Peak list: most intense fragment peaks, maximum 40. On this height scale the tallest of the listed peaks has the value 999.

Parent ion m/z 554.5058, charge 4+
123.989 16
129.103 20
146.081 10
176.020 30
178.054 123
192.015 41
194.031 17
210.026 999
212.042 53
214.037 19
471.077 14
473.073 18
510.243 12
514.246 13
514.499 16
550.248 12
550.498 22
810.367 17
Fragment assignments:
  550.248 precursor-NH3++++
  550.498 precursor-NH3++++ 13C
  810.367 b14-NH3++
Top candidate: KQC(+57.02)HPALDGQRGKC(+57.02)WC(+57.02)VD - uncertain
Measured neutral mass: 2213.994 Da

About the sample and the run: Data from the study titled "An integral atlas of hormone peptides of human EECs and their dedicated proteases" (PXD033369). Source species: Homo sapiens. Prep note: protease digestion skipped. MS used: Orbitrap Exploris 480.